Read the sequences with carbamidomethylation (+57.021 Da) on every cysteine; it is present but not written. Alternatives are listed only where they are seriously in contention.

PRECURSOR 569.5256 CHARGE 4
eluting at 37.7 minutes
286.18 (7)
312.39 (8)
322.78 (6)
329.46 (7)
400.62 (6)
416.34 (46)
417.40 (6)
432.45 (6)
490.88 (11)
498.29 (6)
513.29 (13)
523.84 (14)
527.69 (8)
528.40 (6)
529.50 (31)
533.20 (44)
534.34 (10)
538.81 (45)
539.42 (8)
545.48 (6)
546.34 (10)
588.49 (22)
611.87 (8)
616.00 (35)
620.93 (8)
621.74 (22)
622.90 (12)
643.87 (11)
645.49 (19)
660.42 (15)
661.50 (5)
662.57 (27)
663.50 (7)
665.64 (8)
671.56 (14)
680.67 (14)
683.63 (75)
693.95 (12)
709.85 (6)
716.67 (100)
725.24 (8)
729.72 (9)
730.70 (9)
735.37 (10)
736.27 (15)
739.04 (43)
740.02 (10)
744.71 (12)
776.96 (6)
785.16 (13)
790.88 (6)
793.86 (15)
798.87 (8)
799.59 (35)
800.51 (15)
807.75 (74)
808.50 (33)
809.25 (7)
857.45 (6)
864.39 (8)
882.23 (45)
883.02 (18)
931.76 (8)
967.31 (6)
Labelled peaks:
  329.46 y3
  416.34 y4
  662.57 y6
  799.59 y7
  616.00 y10^2
  680.67 y11^2
  744.71 y12^2
  882.23 y14^2
  588.49 y14^3
  931.76 y15^2
  621.74 y15^3
  967.31 y16^2
  683.63 y17^3
  716.67 y18^3
  513.29 b5
  660.42 b6
  665.64 b11^2
  739.04 b12^2
  807.75 b13^2
  545.48 y5-18
  546.34 y5-17
  671.56 y11-18^2
  417.40 y4+i
  661.50 b6+i
  663.50 y6+i
  800.51 y7+i
Best match: KVDAVFQQEHFFHVFSGPR (99%)
Mods: none
Calculated monoisotopic mass: 2274.1334 Da
Explained intensity: 59%
Bonds covered: 14 of 18
From protein: Neutrophil collagenase (MMP8, P22894)
Residues: 423-441
Precursor neutral mass: 2274.073 Da
Residues the ladder does not order: H10-F11, V14-F15, G17-R19

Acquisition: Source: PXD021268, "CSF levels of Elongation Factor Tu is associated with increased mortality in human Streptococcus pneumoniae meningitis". The sample material stems from Homo sapiens. Recorded for this sample: material: cerebrospinal fluid; clinical group: pneumococcal meningitis; time: hospital admission, before antibiotics. The proteins were cleaved with trypsin. The instrument in this experiment was LTQ Orbitrap; ions were fragmented by CID. Low-resolution MS/MS; allow 0.5 m/z on fragment masses.